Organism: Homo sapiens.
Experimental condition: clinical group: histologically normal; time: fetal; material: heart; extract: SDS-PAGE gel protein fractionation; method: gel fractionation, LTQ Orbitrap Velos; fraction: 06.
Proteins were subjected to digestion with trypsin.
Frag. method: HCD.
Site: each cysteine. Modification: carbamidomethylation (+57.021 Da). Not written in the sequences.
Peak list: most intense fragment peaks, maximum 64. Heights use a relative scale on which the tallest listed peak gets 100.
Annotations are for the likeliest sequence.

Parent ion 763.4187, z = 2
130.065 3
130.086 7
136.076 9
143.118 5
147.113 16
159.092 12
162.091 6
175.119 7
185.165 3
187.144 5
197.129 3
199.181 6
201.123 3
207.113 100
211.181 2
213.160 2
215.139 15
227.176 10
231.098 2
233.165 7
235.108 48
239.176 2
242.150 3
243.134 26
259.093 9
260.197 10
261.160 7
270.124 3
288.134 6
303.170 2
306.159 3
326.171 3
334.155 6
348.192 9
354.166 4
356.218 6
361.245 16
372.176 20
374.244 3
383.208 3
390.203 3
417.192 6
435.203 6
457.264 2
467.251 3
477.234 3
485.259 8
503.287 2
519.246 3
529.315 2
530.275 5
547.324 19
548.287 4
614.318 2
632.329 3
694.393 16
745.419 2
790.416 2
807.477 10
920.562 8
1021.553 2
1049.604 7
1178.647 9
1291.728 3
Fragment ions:
147.113 → y1 +K
260.197 → y2 +I
361.245 → y3 +T
547.324 → y4 +W
694.393 → y5 +F
807.477 → y6 +L
920.562 → y7 +L
1049.604 → y8 +E
1178.647 → y9 +E
1291.728 → y10 +L
235.108 → b2 +SF
348.192 → b3 +L
477.234 → b4 +E
130.086 → y1-NH3
529.315 → y4-H2O
207.113 → a2
187.144 → internal-TI-CO
197.129 → internal-TI-H2O
199.181 → internal-LL-CO
215.139 → internal-TI
227.176 → internal-LL
231.098 → internal-EE-CO
233.165 → internal-FL-CO
243.134 → internal-LE
259.093 → internal-EE
261.160 → internal-FL
270.124 → internal-WT-H2O
288.134 → internal-WT
306.159 → internal-FW-CO
334.155 → internal-FW
354.166 → internal-LEE-H2O
356.218 → internal-ELL
372.176 → internal-LEE
374.244 → internal-LLF
390.203 → internal-FLE
417.192 → internal-FWT-H2O
435.203 → internal-FWT
485.259 → internal-LEEL
503.287 → internal-ELLF
519.246 → internal-FLEE
548.287 → internal-LFWT
159.092 → W immonium
Peptide call: SFLEELLFWTIK - secure, 99%
Precursor mass error: +0.0 ppm
Explained intensity: 86%
Bond coverage: 10 of 11
Measured neutral mass: 1524.823 Da
Residues whose order the peaks leave open: S1-F2